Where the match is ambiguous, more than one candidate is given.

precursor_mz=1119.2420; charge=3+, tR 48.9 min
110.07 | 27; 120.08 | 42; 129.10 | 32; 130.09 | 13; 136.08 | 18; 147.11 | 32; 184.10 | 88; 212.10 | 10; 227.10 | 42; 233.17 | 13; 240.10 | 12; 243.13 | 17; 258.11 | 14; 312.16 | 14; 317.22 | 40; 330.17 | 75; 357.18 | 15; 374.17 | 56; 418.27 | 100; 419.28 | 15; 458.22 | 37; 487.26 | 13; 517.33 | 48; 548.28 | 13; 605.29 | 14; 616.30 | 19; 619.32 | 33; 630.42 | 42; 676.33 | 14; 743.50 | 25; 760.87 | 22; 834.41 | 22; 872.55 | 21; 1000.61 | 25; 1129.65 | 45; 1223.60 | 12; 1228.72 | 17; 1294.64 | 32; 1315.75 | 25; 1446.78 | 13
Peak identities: 147.11 y1 +K, 317.22 y3 +GI, 418.27 y4 +T, 517.33 y5 +V, 630.42 y6 +L, 743.50 y7 +I, 872.55 y8 +E, 1000.61 y9 +Q, 1129.65 y10 +E, 1228.72 y11 +V, 1315.75 y12 +S, 1446.78 y13 +M, 330.17 b2 +TK(succ), 458.22 b3 +Q, 605.29 b4 +F, 676.33 b5 +A, 1223.60 b10, 1294.64 b11 +A, 760.87 b13 2+ +PE, 834.41 b14 2+ +F, 129.10 y1-H2O, 130.09 y1-NH3, 312.16 b2-H2O, 227.10 int(PE), 240.10 int(EQ-H2O), 243.13 int(IE), 258.11 int(EQ), 357.18 int(K(succ)Q), 374.17 int(PEF), 487.26 int(PEFI), 548.28 int(PIHAE), 616.30 int(PEFIE), 619.32 int(PIHAEA), 110.07 immonium H, 120.08 immonium F
What it could be:
* TK(succ)QFAPIHAEAPEFIEMSVEQEILVTGIK (prob. 0.99)
Modifications: succinylation on K2 | Calculated mass: 3354.7057 Da | Matched intensity: 88% | Bond coverage: 20 of 28 | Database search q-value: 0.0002 | Protein match: ATP synthase F(1) complex catalytic subunit beta, mitochondrial (Atp5f1b, P56480) | Measured neutral mass: 3354.704 Da | Order not fixed by the main ion series: T1-K2, P6-E10, P12-E13, I15-E16, G27-I28

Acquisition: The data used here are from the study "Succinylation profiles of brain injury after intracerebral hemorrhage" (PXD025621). Material from Mus musculus was analysed. Proteins were digested with trypsin. Instrument used: Q Exactive HF. Fragmentation used: HCD.